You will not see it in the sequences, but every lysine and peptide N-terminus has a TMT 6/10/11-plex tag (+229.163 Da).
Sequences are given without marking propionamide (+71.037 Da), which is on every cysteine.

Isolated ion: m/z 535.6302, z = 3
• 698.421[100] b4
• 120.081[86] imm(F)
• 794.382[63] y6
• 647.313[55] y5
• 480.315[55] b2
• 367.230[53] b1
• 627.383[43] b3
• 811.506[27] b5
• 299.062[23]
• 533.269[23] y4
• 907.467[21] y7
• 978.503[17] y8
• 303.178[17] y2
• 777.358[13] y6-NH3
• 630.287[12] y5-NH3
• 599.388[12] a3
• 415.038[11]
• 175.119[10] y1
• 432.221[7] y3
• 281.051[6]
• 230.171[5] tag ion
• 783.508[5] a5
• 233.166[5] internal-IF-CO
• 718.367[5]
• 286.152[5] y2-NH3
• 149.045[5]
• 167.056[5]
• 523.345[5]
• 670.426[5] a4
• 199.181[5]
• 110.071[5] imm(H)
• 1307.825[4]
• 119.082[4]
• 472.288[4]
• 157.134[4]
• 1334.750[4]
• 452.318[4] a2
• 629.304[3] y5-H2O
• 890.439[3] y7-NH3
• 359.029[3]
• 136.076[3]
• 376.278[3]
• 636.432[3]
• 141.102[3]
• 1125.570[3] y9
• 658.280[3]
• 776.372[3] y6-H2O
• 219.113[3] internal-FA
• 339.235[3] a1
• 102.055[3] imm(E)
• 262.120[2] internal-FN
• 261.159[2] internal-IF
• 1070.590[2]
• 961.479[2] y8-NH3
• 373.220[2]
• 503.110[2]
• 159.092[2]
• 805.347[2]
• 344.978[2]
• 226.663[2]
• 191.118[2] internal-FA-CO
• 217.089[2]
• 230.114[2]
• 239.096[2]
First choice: HIFALFNTEQR - 99%
Modifications: only the fixed ones
Chemical formula: C71[13C]4H114N19[15N]O19
Calculated mass: 1603.8674 Da
Intensity explained: 85%
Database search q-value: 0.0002
Protein: Dynamin-1 (Dnm1, P39053)
Position in protein: 584-594
Observed mass: 1603.869 Da
Residues the ladder does not order: none

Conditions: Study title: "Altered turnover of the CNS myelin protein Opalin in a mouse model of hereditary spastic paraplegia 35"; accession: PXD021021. Source species: Mus musculus. Recorded for this sample: material: brain myelin; mixed conditions: wild type and FA2H knockout at 6, 13 and 17 months. Protease used: trypsin. Measured on LTQ Orbitrap Velos. Multiply charged fragments may be listed at their singly charged m/z, since the data were charge-deconvoluted.